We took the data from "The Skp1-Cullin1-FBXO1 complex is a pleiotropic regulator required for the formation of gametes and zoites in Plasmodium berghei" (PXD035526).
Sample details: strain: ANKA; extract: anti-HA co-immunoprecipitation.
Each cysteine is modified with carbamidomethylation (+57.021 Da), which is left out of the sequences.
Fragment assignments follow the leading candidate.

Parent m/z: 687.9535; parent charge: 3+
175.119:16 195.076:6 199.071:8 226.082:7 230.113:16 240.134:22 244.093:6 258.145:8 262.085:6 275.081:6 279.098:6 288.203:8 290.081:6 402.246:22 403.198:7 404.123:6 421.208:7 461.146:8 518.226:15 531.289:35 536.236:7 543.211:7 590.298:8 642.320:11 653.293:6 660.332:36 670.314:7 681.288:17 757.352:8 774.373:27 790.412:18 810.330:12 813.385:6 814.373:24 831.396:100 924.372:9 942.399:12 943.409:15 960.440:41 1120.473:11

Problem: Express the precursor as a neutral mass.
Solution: 2060.839 Da, i.e. (m/z − 1.00728) × 3.

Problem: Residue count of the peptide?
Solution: 16 amino acid residues.

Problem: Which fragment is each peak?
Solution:
m/z 831.40: y7
m/z 960.44: y8
m/z 660.33: y5
m/z 531.29: y4
m/z 774.37: y6
m/z 814.37: y7-NH3
m/z 402.25: y3
m/z 240.13: b2-H2O
m/z 681.29: b5-H2O
m/z 175.12: y1
m/z 518.23: b4-H2O
m/z 943.41: y8-NH3
m/z 810.33: b6-H2O
m/z 642.32: y5-H2O
m/z 1120.47: y9
m/z 924.37: b7-H2O
m/z 288.20: y2
m/z 757.35: y6-NH3
m/z 258.15: b2
m/z 461.15: int(NCEG)
m/z 536.24: b4
m/z 403.20: b3-H2O
m/z 421.21: b3
m/z 226.08: int(EN-H2O)
m/z 404.12: int(ENC)
m/z 813.39: y7-H2O
m/z 290.08: int(CE)
m/z 275.08: int(NC)
m/z 262.09: int(CE-CO)
m/z 279.10: int(YD)
m/z 244.09: int(EN)

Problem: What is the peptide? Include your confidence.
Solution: EKYDYENCEGNEENIR
Conf.: 99%